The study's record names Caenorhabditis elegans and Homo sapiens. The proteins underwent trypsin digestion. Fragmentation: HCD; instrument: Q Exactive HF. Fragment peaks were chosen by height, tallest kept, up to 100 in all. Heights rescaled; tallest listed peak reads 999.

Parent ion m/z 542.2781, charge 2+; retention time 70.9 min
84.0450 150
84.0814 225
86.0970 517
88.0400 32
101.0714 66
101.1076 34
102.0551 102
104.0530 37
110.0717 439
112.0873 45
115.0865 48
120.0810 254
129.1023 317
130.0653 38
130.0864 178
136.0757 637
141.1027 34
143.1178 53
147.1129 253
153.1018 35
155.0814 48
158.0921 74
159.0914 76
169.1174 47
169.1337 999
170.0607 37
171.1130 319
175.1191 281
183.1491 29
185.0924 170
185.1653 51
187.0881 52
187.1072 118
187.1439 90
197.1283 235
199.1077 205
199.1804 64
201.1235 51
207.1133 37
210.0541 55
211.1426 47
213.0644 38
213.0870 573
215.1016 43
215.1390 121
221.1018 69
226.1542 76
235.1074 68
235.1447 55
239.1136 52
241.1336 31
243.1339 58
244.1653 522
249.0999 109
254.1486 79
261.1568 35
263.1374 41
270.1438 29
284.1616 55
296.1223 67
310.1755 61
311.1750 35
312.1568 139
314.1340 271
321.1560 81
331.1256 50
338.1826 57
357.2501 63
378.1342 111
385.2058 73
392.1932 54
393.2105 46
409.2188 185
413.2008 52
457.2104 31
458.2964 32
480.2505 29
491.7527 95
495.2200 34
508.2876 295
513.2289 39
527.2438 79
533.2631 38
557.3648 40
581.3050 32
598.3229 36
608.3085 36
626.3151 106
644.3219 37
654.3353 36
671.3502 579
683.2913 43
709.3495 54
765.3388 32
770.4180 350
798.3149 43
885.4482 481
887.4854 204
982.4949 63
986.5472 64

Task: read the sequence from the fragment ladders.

With a charge of 2+, the precursor at m/z 542.2781 amounts to 1082.542 Da as a neutral molecule.

y ions read from the C-terminal end; the starting point is water plus a proton (19.018):
y1 175.1191: +156.1013 = R
y2 338.1826: +163.0635 = Y
y3 409.2188: +71.0362 = A
y4 508.2876: +99.0688 = V
y5 671.3502: +163.0626 = Y
y6 770.4180: +99.0678 = V
y7 885.4482: +115.0302 = D
y8 982.4949: +97.0467 = P
From the last y ion up to MH+: 101.05 = T

The b series goes from the N-terminus, and its starting value is a proton (1.007):
b2 199.1077: +198.1004 = tentatively P + T, order unknown
b3 314.1340: +115.0263 = D
b4 413.2008: +99.0668 = V

TPDVYVAYR, calculated mass 1082.540 Da, is the peptide that was matched.

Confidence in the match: secure
Fragment matches:
88.0400 immonium D
112.0873 immonium R-NH3
136.0757 immonium Y
158.0921 y1-NH3
171.1130 a2
175.1191 y1
199.1077 b2
296.1223 b3-H2O
312.1568 int(PDV)
314.1340 b3
321.1560 y2-NH3
338.1826 y2
385.2058 a4
392.1932 y3-NH3
409.2188 y3
413.2008 b4
491.7527 y8(2+)
508.2876 y4
671.3502 y5
770.4180 y6
885.4482 y7
982.4949 y8